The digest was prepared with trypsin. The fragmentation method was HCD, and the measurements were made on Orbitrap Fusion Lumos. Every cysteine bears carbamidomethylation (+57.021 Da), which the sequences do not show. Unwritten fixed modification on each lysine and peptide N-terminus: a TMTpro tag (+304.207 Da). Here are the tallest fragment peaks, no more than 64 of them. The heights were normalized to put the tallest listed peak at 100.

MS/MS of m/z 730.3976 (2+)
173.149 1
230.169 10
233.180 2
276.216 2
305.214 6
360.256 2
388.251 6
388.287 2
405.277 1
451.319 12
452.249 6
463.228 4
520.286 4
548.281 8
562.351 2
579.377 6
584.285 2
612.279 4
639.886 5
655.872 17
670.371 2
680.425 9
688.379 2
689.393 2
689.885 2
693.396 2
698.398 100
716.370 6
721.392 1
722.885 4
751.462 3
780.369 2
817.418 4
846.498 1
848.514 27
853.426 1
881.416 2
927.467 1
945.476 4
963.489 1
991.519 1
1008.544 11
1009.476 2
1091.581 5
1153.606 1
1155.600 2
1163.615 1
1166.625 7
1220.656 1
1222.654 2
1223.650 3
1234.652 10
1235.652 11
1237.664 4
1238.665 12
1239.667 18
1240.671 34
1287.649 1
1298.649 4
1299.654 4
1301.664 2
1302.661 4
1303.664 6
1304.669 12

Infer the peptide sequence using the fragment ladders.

The neutral mass of the precursor (m/z 730.3976, 2+) is 1458.781 Da.

We read the y series from the C-terminus, starting from water plus a proton (19.018):
y1 451.319: +432.301 = K(+304.21)
y2 579.377: +128.058 = Q
y3 680.425: +101.048 = T
y4 751.462: +71.037 = A
y5 848.514: +97.052 = P
y6 1008.544: +160.030 = C(+57.02)
Gap from the last y ion to MH+: 451.24 = M(+15.99) with the terminal +304.21

Series: b; read from: N-terminus; start: a proton (1.007):
b1 452.249: +451.242 = M(+15.99) with the terminal +304.21
b2 612.279: +160.030 = C(+57.02)
b4 780.369: +168.090 = a gap consistent with A + P
b5 881.416: +101.047 = T
b6 1009.476: +128.060 = Q
Step from the last b ion to MH+ less water: 432.30 = K(+304.21)

The peptide M(ox)CPATQK is the match, with a theoretical mass of 1458.782 Da.

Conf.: 99%
Interpreted peaks: tag ion (305.21); y1 (451.32); b1 (452.25); b2-CH4SO (548.28); y2-NH3 (562.35); y2 (579.38); a2 (584.29); b2 (612.28); y3 (680.43); parent-CH4SO++ (698.40); b4-CH4SO (716.37); parent-H2O++ (721.39); y4 (751.46); b4 (780.37); b5-CH4SO (817.42); y5 (848.51); a5 (853.43); b5 (881.42); b6-CH4SO (945.48); y6-NH3 (991.52); y6 (1008.54); b6 (1009.48)